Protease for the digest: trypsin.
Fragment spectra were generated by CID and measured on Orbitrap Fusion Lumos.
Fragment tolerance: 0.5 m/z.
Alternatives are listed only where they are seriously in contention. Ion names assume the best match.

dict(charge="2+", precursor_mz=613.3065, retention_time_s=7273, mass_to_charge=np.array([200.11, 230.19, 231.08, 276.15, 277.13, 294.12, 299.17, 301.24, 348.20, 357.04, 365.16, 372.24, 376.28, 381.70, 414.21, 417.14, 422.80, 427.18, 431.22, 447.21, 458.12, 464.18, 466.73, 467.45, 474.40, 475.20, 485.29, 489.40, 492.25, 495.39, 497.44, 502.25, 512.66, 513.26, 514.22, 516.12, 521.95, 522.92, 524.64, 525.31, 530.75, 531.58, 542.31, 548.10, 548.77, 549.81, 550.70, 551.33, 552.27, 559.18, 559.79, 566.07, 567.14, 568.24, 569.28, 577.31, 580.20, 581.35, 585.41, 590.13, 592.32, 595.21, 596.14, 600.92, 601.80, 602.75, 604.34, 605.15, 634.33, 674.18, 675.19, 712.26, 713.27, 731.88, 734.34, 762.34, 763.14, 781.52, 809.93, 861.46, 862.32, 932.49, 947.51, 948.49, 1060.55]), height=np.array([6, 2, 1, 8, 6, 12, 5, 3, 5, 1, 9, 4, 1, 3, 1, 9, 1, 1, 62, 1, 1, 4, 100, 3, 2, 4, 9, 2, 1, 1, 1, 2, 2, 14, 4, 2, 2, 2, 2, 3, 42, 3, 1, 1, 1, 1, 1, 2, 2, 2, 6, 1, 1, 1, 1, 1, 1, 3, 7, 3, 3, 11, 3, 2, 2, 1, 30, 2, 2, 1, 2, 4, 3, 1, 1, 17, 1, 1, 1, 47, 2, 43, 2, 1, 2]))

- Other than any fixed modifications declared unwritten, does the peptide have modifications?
  Yes, the following: a TMT 6/10/11-plex tag on the N-terminus and oxidation on M2.

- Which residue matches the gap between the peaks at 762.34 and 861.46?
  Between the peaks lies a gap of 99.12, matching valine (V), for which the residue mass is 99.07.

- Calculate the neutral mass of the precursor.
  That works out to 1224.598 Da: (m/z − 1.00728) × 2.

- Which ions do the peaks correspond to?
  294.12  y2 +QF
365.16  y3 +A
464.18  y4 +V
592.32  y5 +Q
762.34  b4
861.46  b5 +V
932.49  b6 +A
276.15  y2-H2O
348.20  y3-NH3
604.34  precursor-H2O++
763.14  b4 iso1
862.32  b5 iso1

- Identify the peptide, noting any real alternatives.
  [TMT6plex]-QM[Oxidation]EQVAQF (confidence 99%)

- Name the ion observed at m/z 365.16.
  Ion: y3. m/z: 365.16. Corresponds to the last 3 residues (AQF), charge 1+.

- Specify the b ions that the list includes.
  b4, b5 and b6.

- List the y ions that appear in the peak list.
  y2, y3, y4 and y5.